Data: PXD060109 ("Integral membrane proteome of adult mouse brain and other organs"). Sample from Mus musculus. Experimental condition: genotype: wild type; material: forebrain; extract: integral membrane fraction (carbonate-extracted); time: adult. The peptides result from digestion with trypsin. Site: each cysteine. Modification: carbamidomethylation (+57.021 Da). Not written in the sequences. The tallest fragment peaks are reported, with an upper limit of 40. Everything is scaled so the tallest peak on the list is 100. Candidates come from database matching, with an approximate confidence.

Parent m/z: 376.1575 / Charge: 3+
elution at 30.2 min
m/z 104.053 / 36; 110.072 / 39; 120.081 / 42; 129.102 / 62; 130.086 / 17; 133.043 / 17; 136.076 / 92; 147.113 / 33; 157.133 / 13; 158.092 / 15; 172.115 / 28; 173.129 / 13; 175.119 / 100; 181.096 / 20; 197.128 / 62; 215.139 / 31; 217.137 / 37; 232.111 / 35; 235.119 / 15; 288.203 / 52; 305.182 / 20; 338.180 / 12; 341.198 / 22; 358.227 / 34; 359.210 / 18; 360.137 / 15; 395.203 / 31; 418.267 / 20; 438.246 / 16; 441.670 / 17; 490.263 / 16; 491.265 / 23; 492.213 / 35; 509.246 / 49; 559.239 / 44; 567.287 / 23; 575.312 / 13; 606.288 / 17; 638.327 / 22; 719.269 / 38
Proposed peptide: MIYCSHCR (0.99)
Monoisotopic mass: 1125.4518 Da | Precursor mass error: -1.0 ppm | Bonds covered: 4 of 7 | From protein: Glypican-4 (Gpc4, P51655) | Protein's organism: Mus musculus | Observed mass: 1125.451 Da | Residues the ladder does not order: M1-I2, S5-C7
Fragment ions:
104.05  imm. M
110.07  imm. H
133.04  imm. C(cam)
136.08  imm. Y
158.09  y1-NH3
175.12  y1
217.14  a2
360.14  y5^2
441.67  y6^2
559.24  y4
719.27  y5